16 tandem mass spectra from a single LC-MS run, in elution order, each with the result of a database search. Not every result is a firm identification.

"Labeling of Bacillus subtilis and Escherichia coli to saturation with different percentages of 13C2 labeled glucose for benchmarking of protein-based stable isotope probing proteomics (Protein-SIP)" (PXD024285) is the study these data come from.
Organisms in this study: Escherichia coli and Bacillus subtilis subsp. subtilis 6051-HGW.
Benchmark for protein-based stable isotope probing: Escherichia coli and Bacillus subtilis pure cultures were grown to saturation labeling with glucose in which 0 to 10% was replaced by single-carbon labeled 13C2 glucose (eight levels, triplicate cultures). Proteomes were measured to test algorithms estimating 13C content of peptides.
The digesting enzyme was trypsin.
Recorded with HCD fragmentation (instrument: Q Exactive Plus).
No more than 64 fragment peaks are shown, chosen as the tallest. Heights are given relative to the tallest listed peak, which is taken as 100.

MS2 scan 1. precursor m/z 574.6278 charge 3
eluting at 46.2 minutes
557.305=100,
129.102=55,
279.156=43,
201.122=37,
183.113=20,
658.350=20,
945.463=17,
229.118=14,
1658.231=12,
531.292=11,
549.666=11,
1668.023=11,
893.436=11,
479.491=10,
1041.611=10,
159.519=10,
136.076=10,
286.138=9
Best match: LDGTYKVDTATPANQK
Confidence: 90%
Not ruled out: none
Source protein: Flagellin (hag, P02968)
Peak assignments:
- y5+, 557.305
- y5++, 279.156
- y6+, 658.350
- y9+, 945.463
- b2+, 229.118
- b3+, 286.138
- y1-H2O+, 129.102
- a2+, 201.122
- immonium Y, 136.076

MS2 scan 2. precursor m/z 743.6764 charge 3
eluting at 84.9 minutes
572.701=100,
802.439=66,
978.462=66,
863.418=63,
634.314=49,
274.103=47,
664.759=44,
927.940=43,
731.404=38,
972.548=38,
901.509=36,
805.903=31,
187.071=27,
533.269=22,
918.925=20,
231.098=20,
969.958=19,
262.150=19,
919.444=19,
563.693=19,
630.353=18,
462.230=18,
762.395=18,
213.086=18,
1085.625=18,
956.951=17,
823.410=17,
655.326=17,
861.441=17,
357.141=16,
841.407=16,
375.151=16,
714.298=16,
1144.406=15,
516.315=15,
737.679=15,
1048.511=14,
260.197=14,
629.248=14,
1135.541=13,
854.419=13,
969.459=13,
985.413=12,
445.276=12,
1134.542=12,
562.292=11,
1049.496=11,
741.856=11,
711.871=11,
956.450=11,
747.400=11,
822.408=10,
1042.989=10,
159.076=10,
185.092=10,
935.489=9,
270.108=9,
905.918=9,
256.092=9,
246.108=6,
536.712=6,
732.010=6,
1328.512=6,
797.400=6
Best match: SGETEDSTIADIAVATNAGQIK and a calcium ion in place of two protons (+37.947 Da), position not fixed by the fragments
Confidence: 90%
Not ruled out: none
Source protein: Enolase (eno, P37869)
Peak assignments:
- y2+, 260.197
- y4+, 445.276
- y5+, 516.315
- y6+, 630.353
- y7+, 731.404
- y8+, 802.439
- y9+, 901.509
- y10+, 972.548
- y11+, 1085.625
- y13++, 655.326
- y14++, 711.871
- y15++, 762.395
- y16++, 805.903
- y17++, 863.418
- y18++, 927.940
- y19++, 978.462
- y20++, 1042.989
- b3+, 274.103
- b4+, 375.151
- b11+, 1144.406
- b13+, 1328.512
- y16-NH3++, 797.400
- y17-H2O++, 854.419
- y18-H2O++, 918.925
- y19-H2O++, 969.459
- y19-NH3++, 969.958
- b3-H2O+, 256.092
- b4-H2O+, 357.141
- a3+, 246.108
- parent-H2O+++, 737.679
- int(GE-CO), 159.076
- int(GE), 187.071
- int(ET-H2O), 213.086
- int(ET), 231.098

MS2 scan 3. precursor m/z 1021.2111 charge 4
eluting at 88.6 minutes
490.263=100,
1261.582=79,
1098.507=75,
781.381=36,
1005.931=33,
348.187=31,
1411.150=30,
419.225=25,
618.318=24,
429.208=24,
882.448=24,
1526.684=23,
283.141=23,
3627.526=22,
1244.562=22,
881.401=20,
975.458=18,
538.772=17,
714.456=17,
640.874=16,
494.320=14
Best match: AASAQADLFLSIHANANDSSSPN[Deamidated]GSETYYDTTYQAANSK
Confidence: 85%
Not ruled out: none
Source protein: N-acetylmuramoyl-L-alanine amidase LytC (lytC, Q02114)
Peak assignments:
- y3+, 348.187
- y4+, 419.225
- y5+, 490.263
- y6+, 618.318
- y7+, 781.381
- y10+, 1098.507
- y11+, 1261.582
- y18++, 1005.931
- b5+, 429.208
- b28++, 1411.150
- y11-NH3+, 1244.562
- b4-H2O+, 283.141

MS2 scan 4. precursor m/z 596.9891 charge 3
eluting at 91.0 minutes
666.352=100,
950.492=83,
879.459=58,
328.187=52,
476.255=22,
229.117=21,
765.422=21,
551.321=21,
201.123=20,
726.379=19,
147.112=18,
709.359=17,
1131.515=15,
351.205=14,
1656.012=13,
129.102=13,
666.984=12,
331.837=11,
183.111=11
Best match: LDVIGNNIANVN[Deamidated]TVGFK
Confidence: 99%
Not ruled out: none
Source protein: Flagellar basal-body rod protein FlgG (flgG, P23446)
Peak assignments:
- y1+, 147.112
- y3+, 351.205
- y5+, 551.321
- y6+, 666.352
- y7+, 765.422
- y8+, 879.459
- y9+, 950.492
- b2+, 229.117
- b3+, 328.187
- b7+, 726.379
- y1-H2O+, 129.102
- b7-NH3+, 709.359
- a2+, 201.123

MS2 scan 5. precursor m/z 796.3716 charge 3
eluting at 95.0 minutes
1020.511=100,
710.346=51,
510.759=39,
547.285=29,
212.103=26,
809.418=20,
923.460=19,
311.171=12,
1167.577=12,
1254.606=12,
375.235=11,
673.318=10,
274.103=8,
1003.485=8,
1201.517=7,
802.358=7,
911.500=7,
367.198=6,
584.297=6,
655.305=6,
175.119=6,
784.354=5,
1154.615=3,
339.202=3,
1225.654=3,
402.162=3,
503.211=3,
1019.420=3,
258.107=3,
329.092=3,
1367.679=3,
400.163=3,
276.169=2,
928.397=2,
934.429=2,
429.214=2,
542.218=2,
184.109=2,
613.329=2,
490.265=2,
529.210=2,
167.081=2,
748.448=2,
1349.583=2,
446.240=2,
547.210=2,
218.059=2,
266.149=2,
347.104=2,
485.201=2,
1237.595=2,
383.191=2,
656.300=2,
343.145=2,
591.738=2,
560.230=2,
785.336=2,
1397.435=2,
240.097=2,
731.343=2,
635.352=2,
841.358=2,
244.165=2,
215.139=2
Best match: SGEQTGIEGC[Carbamidomethyl]LSFPNVYGDVTR at M+1
Confidence: 99%
Not ruled out: none
Source protein: Peptide deformylase 1 (defA, P94462)
Peak assignments:
- y1+, 175.119
- y2+, 276.169
- y3+, 375.235
- y4+, 490.265
- y5+, 547.285
- y6+, 710.346
- y7+, 809.418
- y8+, 923.460
- y9+, 1020.511
- y9++, 510.759
- y10+, 1167.577
- y10++, 584.297
- y11+, 1254.606
- y12+, 1367.679
- b3+, 274.103
- b4+, 402.162
- b5+, 503.211
- b6+, 560.230
- b7+, 673.318
- b8+, 802.358
- b10+, 1019.420
- y9-NH3+, 1003.485
- y11-NH3+, 1237.595
- b5-H2O+, 485.201
- b6-H2O+, 542.218
- b7-H2O+, 655.305
- b8-H2O+, 784.354
- b8-NH3+, 785.336
- b9-H2O+, 841.358
- b12-H2O+, 1201.517
- b13-NH3+, 1349.583
- int(PN-CO), 184.109
- int(PN), 212.103
- int(GC[Carbamidomethyl]), 218.059
- int(EQ-H2O), 240.097
- int(EQ), 258.107
- int(PNV), 311.171
- int(EGC[Carbamidomethyl]-H2O), 329.092
- int(EGC[Carbamidomethyl]), 347.104

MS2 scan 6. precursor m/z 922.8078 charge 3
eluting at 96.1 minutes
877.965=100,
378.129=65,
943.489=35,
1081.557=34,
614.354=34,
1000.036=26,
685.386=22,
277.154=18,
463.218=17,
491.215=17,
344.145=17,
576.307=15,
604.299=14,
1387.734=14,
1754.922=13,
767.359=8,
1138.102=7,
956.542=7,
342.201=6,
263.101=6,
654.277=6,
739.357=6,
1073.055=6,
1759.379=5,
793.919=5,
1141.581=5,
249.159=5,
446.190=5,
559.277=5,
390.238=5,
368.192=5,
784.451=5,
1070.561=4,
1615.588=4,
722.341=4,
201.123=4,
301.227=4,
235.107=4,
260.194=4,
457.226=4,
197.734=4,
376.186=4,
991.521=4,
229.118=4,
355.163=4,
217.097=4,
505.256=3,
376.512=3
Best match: FDDLLYLMPAAQTSDKTAVAPEQIK at M+1
Confidence: 99%
Not ruled out: none
Source protein: Septum site-determining protein MinD (minD, Q01464)
Peak assignments:
- y2+, 260.194
- y5+, 614.354
- y6+, 685.386
- y7+, 784.451
- y9+, 956.542
- y13+, 1387.734
- y15++, 793.919
- y17+, 1754.922
- y17++, 877.965
- y18++, 943.489
- y19++, 1000.036
- y20++, 1081.557
- y21++, 1138.102
- b2+, 263.101
- b3+, 378.129
- b4+, 491.215
- b5+, 604.299
- b6+, 767.359
- y19-NH3++, 991.521
- y20-NH3++, 1073.055
- a2+, 235.107
- a4+, 463.218
- int(DL-CO), 201.123
- int(DL), 229.118
- int(LY-CO), 249.159
- int(LY), 277.154
- int(DLL), 342.201
- int(DDL), 344.145
- int(PEQ), 355.163
- int(PAAQ), 368.192
- int(LLY), 390.238
- int(DDLL), 457.226

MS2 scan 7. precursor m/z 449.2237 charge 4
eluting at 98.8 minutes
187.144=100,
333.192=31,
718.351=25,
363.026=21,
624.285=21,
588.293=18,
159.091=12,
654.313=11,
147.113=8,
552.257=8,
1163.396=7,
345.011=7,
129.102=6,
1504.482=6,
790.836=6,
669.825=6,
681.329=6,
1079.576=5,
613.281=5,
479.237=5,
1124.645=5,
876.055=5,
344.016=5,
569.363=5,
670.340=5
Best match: TLGSPIALVVENNDWK, carrying a calcium ion in place of two protons (+37.947 Da) at an undetermined site
Confidence: 40%
Not ruled out: none
Peak assignments:
- y1+, 147.113
- y2+, 333.192
- y10++, 613.281
- y11++, 669.825
- y12++, 718.351
- y1-H2O+, 129.102
- a2+, 187.144
- immonium W, 159.091

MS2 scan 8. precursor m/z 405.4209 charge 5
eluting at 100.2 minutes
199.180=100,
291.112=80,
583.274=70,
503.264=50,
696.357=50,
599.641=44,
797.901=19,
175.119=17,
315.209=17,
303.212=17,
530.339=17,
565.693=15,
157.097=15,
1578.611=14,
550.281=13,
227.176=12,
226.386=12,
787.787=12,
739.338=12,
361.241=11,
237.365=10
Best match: IITTSDEILQELVNLKR and a calcium ion in place of two protons (+37.947 Da), position not fixed by the fragments
Confidence: 40%
Not ruled out: none
Peak assignments:
- y1+, 175.119
- y2+, 303.212
- y4+, 530.339
- y5++, 315.209
- y12+++, 503.264
- y13++, 797.901
- y15+++, 599.641
- b2+, 227.176
- a2+, 199.180

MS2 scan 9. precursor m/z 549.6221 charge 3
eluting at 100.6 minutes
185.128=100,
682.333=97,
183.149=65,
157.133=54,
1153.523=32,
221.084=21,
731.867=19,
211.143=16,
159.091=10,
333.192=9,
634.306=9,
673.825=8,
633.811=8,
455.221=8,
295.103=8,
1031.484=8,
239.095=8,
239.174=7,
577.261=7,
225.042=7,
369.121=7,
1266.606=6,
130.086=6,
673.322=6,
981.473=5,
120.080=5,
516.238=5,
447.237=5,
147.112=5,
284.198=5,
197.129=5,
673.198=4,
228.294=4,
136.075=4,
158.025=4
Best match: LAVPIGDGDNLLNWK with a sodium ion in place of a proton (+21.982 Da) (unlocalised)
Confidence: 90%
Not ruled out: none
Source protein: Uncharacterized protein YoeB (yoeB, O34841)
Peak assignments:
- y1+, 147.112
- y2+, 333.192
- y3+, 447.237
- y8+, 981.473
- y10+, 1153.523
- y10++, 577.261
- y11+, 1266.606
- y11++, 633.811
- y12++, 682.333
- y12+++, 455.221
- y13++, 731.867
- b2+, 185.128
- b3+, 284.198
- y1-NH3+, 130.086
- y12-H2O++, 673.322
- y12-NH3++, 673.825
- a2+, 157.133
- int(PI-CO), 183.149
- int(VP), 197.129
- int(PI), 211.143
- immonium W, 159.091

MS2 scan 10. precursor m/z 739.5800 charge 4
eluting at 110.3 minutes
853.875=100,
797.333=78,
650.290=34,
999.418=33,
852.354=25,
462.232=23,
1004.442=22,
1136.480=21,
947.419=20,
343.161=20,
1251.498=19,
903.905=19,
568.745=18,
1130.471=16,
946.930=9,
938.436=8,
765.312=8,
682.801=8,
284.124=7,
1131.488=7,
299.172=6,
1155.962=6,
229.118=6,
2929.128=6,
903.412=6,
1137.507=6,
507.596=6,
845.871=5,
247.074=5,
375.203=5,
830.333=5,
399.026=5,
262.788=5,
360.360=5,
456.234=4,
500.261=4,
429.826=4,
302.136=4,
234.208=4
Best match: ALNSGSLDGMDSVLNDIDHFSDGMSAER at M+2
Confidence: 99%
Not ruled out: none
Source protein: Flagellar hook-associated protein 3 (flgL, P96501)
Peak assignments:
- y3+, 375.203
- y4+, 462.232
- y6+, 650.290
- y8+, 852.354
- y9+, 999.418
- y10+, 1136.480
- y10++, 568.745
- y11+, 1251.498
- y12++, 682.801
- y14++, 797.333
- y15++, 853.875
- y16++, 903.412
- y17++, 946.930
- y18++, 1004.442
- b3+, 299.172
- b12-H2O+, 1130.471
- int(LD), 229.118
- int(MD), 247.074
- int(DSV-H2O), 284.124
- int(DSV), 302.136
- int(LND), 343.161

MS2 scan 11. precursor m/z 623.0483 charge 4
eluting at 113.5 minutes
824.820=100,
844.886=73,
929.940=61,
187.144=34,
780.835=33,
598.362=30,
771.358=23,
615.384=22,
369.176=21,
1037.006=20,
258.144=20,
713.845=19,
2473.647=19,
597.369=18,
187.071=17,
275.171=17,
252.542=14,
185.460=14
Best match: MGEVTIAVFDDTC[Carbamidomethyl]GNLIQIVQK with a calcium ion in place of two protons (+37.947 Da); the site is not settled
Confidence: 40%
Not ruled out: none
Peak assignments:
- y2+, 275.171
- y5+, 615.384
- y12++, 713.845
- y13++, 771.358
- y14++, 844.886
- y16++, 929.940
- y18++, 1037.006
- y2-NH3+, 258.144
- y5-NH3+, 598.362
- int(GE), 187.071

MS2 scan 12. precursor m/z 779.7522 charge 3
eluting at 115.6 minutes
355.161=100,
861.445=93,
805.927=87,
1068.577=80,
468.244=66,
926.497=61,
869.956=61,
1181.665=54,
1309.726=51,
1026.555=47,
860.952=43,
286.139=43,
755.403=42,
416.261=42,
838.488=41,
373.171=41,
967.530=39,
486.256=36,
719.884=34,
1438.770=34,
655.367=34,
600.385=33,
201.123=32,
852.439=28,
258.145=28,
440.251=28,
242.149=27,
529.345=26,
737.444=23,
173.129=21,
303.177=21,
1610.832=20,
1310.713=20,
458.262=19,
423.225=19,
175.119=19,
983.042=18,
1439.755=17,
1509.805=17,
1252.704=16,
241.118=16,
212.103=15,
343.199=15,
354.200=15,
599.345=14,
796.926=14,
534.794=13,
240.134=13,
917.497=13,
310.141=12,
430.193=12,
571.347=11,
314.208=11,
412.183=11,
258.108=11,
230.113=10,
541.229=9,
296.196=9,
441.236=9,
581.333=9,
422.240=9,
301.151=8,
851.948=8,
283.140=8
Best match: DGISLIQTAEGALTETHAILQR
Confidence: 99%
Not ruled out: none
Source protein: Flagellin (hag, P02968)
Peak assignments:
- y1+, 175.119
- y2+, 303.177
- y3+, 416.261
- y4+, 529.345
- y5+, 600.385
- y6+, 737.444
- y7+, 838.488
- y8+, 967.530
- y9+, 1068.577
- y9++, 534.794
- y10+, 1181.665
- y11+, 1252.704
- y12+, 1309.726
- y12++, 655.367
- y13+, 1438.770
- y13++, 719.884
- y14+, 1509.805
- y14++, 755.403
- y15++, 805.927
- y16++, 869.956
- y17++, 926.497
- y18++, 983.042
- y19++, 1026.555
- b3+, 286.139
- b4+, 373.171
- b5+, 486.256
- b6+, 599.345
- y15-H2O++, 796.926
- y16-H2O++, 860.952
- y16-NH3++, 861.445
- y17-H2O++, 917.497
- b4-H2O+, 355.161
- b5-H2O+, 468.244
- b6-H2O+, 581.333
- a3+, 258.145
- a5+, 458.262
- a6+, 571.347
- int(IS-CO), 173.129
- int(IS), 201.123
- int(QT-H2O), 212.103
- int(QT), 230.113
- int(IQ), 242.149
- int(AEG), 258.108
- int(QTA-H2O), 283.140
- int(ISL-H2O), 296.196
- int(QTA), 301.151
- int(ISL), 314.208
- int(IQT), 343.199
- int(QTAE), 430.193

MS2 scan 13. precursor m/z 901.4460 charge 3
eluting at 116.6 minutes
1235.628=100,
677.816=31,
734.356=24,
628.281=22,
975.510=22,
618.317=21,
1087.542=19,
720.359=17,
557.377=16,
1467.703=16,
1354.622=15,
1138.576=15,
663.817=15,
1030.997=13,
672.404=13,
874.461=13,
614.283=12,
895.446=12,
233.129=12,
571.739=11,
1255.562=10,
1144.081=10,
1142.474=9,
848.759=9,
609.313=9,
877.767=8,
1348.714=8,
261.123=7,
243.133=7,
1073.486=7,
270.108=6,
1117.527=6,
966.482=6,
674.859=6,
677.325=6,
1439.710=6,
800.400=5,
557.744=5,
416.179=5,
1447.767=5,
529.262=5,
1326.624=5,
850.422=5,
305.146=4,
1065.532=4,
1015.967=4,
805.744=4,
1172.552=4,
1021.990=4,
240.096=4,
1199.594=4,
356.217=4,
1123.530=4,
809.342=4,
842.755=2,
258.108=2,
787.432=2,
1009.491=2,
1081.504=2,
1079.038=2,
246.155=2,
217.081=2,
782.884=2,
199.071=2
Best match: ASEQLLEEGFIVLPYTSDDVVLAR + a calcium ion in place of two protons (+37.947 Da) (site open)
Confidence: 90%
Not ruled out: none
Source protein: Thiazole synthase (thiG, O31618)
Peak assignments:
- y2+, 246.155
- y5+, 557.377
- y6+, 672.404
- y7+, 787.432
- y8+, 874.461
- y9+, 975.510
- y10+, 1138.576
- y11+, 1235.628
- y11++, 618.317
- y12+, 1348.714
- y12++, 674.859
- y17++, 966.482
- y18++, 1030.997
- y19++, 1087.542
- y20++, 1144.081
- y21+++, 805.744
- y22+++, 848.759
- y23+++, 877.767
- b4+, 416.179
- b5+, 529.262
- b10+, 1142.474
- b11+, 1255.562
- b12+, 1354.622
- b13+, 1467.703
- y11-H2O++, 609.313
- y18-H2O++, 1021.990
- y21-NH3++, 1199.594
- b3-H2O+, 270.108
- a12+, 1326.624
- a13+, 1439.710
- parent-H2O+++, 895.446
- int(SE-H2O), 199.071
- int(SE), 217.081
- int(PY-CO), 233.129
- int(EQ-H2O), 240.096
- int(LE), 243.133
- int(EQ), 258.108
- int(PY), 261.123
- int(LLE), 356.217

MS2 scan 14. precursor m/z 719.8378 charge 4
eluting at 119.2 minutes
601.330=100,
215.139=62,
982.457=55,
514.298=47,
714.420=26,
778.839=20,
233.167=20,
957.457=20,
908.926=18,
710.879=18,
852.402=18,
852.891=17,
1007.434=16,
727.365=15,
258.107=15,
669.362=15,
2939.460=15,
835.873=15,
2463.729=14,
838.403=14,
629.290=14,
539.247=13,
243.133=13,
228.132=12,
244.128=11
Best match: ELANEGAEVFIFTDIATDGMLSGPNVK with a calcium ion in place of two protons (+37.947 Da); the site is not settled
Confidence: 40%
Not ruled out: none
Peak assignments:
- y5+, 514.298
- y6+, 601.330
- y7+, 714.420
- y15++, 778.839
- y17++, 908.926
- y18++, 982.457
- b2+, 243.133
- b5-H2O+, 539.247
- a2+, 215.139
- int(EGA), 258.107

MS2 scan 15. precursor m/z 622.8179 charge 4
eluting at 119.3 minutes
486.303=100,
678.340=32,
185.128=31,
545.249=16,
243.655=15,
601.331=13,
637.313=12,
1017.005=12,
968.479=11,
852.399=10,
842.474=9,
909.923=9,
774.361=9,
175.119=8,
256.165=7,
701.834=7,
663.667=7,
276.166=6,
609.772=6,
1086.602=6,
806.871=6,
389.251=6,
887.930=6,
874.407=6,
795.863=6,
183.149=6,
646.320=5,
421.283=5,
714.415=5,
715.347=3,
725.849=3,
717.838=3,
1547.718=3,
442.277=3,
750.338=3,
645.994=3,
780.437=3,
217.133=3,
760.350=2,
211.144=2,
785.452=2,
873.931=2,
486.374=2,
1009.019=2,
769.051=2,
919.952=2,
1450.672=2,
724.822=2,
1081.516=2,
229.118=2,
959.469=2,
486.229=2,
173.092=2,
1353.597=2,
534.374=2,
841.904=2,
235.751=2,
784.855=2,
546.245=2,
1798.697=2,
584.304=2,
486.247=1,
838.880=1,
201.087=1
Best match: ALAAEPPLILMDEPFGALDPITR + a calcium ion in place of two protons (+37.947 Da) (site open)
Confidence: 90%
Not ruled out: none
Peak assignments:
- y1+, 175.119
- y2+, 276.166
- y3+, 389.251
- y4+, 486.303
- y4++, 243.655
- y5+, 601.331
- y6+, 714.415
- y7+, 785.452
- y8+, 842.474
- y10+, 1086.602
- y14++, 806.871
- y16++, 919.952
- y17++, 968.479
- y18++, 1017.005
- y19++, 1081.516
- b2+, 185.128
- b3+, 256.165
- y5-NH3+, 584.304
- y17-H2O++, 959.469
- int(AE-CO), 173.092
- int(PL-CO), 183.149
- int(AE), 201.087
- int(PL), 211.144
- int(LD), 229.118
- int(PPLI), 421.283

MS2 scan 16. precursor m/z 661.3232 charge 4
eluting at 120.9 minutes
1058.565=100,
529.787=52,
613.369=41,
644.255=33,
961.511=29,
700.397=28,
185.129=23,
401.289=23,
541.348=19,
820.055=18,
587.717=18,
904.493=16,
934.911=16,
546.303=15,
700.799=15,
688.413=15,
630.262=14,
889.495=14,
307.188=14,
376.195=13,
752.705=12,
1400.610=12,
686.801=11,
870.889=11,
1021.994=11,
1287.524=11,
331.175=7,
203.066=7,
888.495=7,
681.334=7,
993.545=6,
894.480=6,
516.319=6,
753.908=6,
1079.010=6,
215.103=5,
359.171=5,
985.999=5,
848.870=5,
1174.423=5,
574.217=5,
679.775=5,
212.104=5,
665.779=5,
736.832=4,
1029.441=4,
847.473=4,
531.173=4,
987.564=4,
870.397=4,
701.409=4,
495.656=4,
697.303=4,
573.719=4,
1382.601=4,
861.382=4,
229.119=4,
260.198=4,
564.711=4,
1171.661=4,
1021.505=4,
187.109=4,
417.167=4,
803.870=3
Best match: AISDVDASDFDALLIPGGFSPDLLR, carrying a potassium ion in place of a proton (+37.956 Da) at an undetermined site
Confidence: 90%
Not ruled out: none
Source protein: Putative cysteine protease YraA (yraA, O06006)
Peak assignments:
- y3+, 401.289
- y4+, 516.319
- y5+, 613.369
- y5++, 307.188
- y6+, 700.397
- y7+, 847.473
- y8+, 904.493
- y9+, 961.511
- y10+, 1058.565
- y10++, 529.787
- y11+, 1171.661
- y18++, 985.999
- y19++, 1021.505
- y20++, 1079.010
- b2+, 185.129
- b11+, 1174.423
- int(DV-CO), 187.109
- int(SD), 203.066
- int(PGG), 212.104
- int(DV), 215.103
- int(DL), 229.119
- int(PGGF), 359.171